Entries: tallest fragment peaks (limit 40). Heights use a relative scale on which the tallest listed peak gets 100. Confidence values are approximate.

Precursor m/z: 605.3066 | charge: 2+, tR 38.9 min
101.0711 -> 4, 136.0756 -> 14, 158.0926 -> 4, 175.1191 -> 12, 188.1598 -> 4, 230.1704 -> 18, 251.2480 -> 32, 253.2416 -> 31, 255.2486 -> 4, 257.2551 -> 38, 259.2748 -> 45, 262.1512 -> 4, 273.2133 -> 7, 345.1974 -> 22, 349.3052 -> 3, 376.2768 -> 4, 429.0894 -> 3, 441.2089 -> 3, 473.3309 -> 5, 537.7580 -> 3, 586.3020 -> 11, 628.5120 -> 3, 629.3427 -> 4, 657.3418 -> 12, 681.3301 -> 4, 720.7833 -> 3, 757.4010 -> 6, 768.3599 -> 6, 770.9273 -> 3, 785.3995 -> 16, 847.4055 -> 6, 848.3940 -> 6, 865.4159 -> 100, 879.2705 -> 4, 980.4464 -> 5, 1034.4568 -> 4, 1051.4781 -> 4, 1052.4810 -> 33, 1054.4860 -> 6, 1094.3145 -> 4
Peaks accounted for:
mz,ion
175.12,y1
262.15,y2
681.33,y6
768.36,y7
865.42,y8
345.20,b1
586.30,b4
657.34,b5
785.40,b6
158.09,y1-NH3
847.41,y8-H2O
848.39,y8-NH3
629.34,a5
757.40,a6
441.21,internal PSGAQ
101.07,imm(Q)
136.08,imm(Y)
230.17,cleaved tag
Rank 1: (+229.16)-DPSGAQYSR
Posterior probability: 99%
PTMs: a TMT 6/10/11-plex tag on the N-terminus
Elemental formula: C48[13C]4H81N14[15N]O18
Bond coverage: 8 of 8
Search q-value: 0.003
Protein: Uncharacterized protein (MGAL_10B049750, A0A8B6F8D6)
Residues: 64-72
Species: Mytilus galloprovincialis

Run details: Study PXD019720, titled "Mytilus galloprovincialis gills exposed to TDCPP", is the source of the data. The analysed material came from Mytilus galloprovincialis. Cleavage enzyme: trypsin. The data come from LTQ Orbitrap Elite.